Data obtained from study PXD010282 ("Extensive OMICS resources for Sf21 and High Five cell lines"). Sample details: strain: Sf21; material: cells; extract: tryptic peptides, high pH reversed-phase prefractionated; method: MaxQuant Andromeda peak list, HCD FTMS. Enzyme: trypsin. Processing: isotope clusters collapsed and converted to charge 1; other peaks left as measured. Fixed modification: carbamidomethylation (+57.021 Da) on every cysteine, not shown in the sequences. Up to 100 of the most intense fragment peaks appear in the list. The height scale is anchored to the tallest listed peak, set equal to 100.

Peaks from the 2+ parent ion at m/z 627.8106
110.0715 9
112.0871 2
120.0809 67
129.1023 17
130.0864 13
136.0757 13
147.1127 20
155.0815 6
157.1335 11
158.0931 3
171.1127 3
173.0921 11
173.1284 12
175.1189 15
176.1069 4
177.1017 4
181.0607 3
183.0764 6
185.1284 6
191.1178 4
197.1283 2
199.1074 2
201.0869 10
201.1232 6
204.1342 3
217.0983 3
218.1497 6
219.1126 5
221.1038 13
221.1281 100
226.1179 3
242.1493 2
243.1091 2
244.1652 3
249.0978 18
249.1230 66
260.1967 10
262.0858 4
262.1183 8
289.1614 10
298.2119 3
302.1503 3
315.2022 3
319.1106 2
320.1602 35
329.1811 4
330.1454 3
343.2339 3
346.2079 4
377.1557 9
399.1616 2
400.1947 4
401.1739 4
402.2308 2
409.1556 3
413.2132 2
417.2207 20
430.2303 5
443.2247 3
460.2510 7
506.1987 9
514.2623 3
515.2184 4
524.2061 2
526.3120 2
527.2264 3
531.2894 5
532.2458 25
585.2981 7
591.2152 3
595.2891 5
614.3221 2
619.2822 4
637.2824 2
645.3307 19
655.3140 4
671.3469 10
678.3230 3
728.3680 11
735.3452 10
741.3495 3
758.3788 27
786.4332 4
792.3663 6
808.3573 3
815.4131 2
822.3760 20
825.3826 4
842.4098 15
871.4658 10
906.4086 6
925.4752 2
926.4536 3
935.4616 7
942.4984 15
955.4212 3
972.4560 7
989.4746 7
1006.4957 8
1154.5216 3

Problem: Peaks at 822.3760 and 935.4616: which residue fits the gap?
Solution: The gap amounts to 113.0856; the matching residue is leucine or isoleucine (L/I) at residue mass 113.0841.

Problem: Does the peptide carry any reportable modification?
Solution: Yes, it has oxidation on M7.

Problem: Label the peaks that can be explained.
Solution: 120.0809 [imm F]; 129.1023 [y1-H2O]; 130.0864 [y1-NH3]; 147.1127 [y1]; 157.1335 [int. AL-CO]; 185.1284 [int. AL]; 191.1178 [int. FA-CO]; 201.1232 [y2-NH3]; 218.1497 [y2]; 219.1126 [int. FA]; 221.1281 [a2]; 243.1091 [int. NQ]; 249.1230 [b2]; 302.1503 [b3-H2O]; 320.1602 [b3]; 329.1811 [y3-NH3]; 346.2079 [y3]; 443.2247 [y4-NH3]; 460.2510 [y4]; 514.2623 [y5-NH3]; 531.2894 [y5]; 614.3221 [y6-CH4SO]; 671.3469 [y7-CH4SO]; 678.3230 [y6]; 735.3452 [y7]; 758.3788 [y8-CH4SO]; 822.3760 [y8]; 871.4658 [y9-CH4SO]; 935.4616 [y9]; 942.4984 [y10-CH4SO]; 989.4746 [y10-NH3]; 1006.4957 [y10]

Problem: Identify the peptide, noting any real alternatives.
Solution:
* TFALSGM(ox)ANQAK | 99%

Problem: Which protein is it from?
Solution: Mitochondrial import receptor subunit TOM40 homolog 1 (LOC118280699, A0A2H1WBQ1, Spodoptera frugiperda), residues 292 to 303; number of other genes with the same peptide: 1.

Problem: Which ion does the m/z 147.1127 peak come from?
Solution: m/z 147.1127 corresponds to y1, i.e. the last residue (K), charge 1+.

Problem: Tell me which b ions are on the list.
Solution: b2 and b3.